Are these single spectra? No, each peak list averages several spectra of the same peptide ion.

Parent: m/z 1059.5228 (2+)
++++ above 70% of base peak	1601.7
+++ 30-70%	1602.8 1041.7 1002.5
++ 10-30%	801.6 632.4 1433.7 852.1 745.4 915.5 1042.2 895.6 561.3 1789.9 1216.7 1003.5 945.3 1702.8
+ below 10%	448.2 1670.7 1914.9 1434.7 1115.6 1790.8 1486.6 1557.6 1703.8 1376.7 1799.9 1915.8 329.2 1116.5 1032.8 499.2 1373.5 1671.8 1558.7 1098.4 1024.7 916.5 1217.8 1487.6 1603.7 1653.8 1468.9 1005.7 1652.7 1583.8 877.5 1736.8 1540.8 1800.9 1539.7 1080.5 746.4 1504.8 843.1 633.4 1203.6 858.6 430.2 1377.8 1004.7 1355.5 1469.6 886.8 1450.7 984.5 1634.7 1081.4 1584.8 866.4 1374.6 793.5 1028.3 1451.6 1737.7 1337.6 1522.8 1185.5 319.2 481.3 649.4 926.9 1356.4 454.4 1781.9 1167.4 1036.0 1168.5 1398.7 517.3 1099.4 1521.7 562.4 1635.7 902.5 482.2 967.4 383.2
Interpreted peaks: y3 (319.2) | b3 (329.2) | y4-H2O (430.2) | y4 (448.2) | b5-H2O (499.2) | b5 (517.3) | y5 (561.3) | y5 M+1 (562.4) | y6 (632.4) | y6 M+1 (633.4) | y7 (745.4) | y7 M+1 (746.4) | y16++ (801.6) | y17++ (852.1) | y8 (858.6) | y18++ (895.6) | b9 (902.5) | y9 (915.5) | y9 M+1 (916.5) | y19++ (945.3) | y10-H2O (984.5) | y10 (1002.5) | b11-H2O (1098.4) | y11 (1115.6) | b11 (1116.5) | b12-H2O (1185.5) | b12 (1203.6) | y12 (1216.7) | y12 M+1 (1217.8) | y13 (1376.7) | y13 M+1 (1377.8) | y14 (1433.7) | y14 M+1 (1434.7) | b15-NH3 (1469.6) | y15 (1504.8) | b16-H2O (1539.7) | y16-H2O (1583.8) | y16 (1601.7) | y16 M+1 (1602.8) | b17 (1670.7) | b17 M+1 (1671.8) | y17 (1702.8) | y17 M+1 (1703.8) | b18-H2O (1781.9) | y18 (1789.9) | y18 M+1 (1790.8) | b18 (1799.9) | b18 M+1 (1800.9) | b19 (1914.9) | b19 M+1 (1915.8)
Ranked matches:
* NDVSTPAGC(cam)TISGLLALEDGK (confident)
Mods: carbamidomethylation on C9
Share of listed intensity explained: 70%
Protein match: Pyrroline-5-carboxylate reductase (pro3, Q9P7Y7)
Protein positions: 241-261
Protein's organism: Schizosaccharomyces pombe
Order not fixed by the main ion series: N1-D2, G20-K21

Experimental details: Sample source (organism): Schizosaccharomyces pombe. Fragmentation technique: CID. Fragments were measured at unit resolution, so match them within 0.5 m/z.